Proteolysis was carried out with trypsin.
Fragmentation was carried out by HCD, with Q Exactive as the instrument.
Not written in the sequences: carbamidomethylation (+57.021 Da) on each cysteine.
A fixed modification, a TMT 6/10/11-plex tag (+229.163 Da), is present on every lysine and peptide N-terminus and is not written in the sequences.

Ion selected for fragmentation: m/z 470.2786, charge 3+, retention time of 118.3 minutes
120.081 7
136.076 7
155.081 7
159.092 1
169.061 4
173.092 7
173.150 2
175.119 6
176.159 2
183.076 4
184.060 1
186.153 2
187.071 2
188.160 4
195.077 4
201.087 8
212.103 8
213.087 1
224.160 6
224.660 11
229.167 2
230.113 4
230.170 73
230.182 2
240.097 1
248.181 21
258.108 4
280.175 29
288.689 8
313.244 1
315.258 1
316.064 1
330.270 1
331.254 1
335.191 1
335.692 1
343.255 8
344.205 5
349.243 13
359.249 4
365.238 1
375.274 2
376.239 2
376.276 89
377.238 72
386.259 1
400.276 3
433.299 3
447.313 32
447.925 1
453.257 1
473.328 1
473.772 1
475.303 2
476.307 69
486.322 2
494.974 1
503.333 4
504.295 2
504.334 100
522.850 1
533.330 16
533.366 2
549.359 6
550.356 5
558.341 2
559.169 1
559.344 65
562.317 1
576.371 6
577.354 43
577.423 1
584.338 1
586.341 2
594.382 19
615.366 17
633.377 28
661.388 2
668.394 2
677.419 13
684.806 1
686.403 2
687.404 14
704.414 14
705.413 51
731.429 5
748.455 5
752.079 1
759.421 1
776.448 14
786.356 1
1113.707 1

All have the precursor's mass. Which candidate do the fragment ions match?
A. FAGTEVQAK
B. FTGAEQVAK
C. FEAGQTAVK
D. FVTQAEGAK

Choice D, FVTQAEGAK.

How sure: very high, 99%
Matched peaks:
| m/z | ion |
|---|---|
| 120.081 | immonium F |
| 169.061 | internal-EG-H2O |
| 173.092 | internal-AE-CO |
| 183.076 | internal-AE-H2O |
| 187.071 | internal-EG |
| 201.087 | internal-AE |
| 212.103 | internal-TQ-H2O |
| 224.160 | y2^2+ |
| 230.113 | internal-TQ |
| 230.170 | tag ion |
| 240.097 | internal-AEG-H2O |
| 258.108 | internal-AEG |
| 349.243 | a1 |
| 359.249 | y1-NH3 |
| 376.276 | y1 |
| 377.238 | b1 |
| 447.313 | y2 |
| 476.307 | b2 |
| 486.322 | y3-H2O |
| 504.334 | y3 |
| 549.359 | a3 |
| 559.344 | b3-H2O |
| 577.354 | b3 |
| 615.366 | y4-H2O |
| 633.377 | y4 |
| 677.419 | a4 |
| 686.403 | y5-H2O |
| 687.404 | b4-H2O |
| 704.414 | y5 |
| 705.413 | b4 |
| 748.455 | a5 |
| 759.421 | b5-NH3 |
| 776.448 | b5 |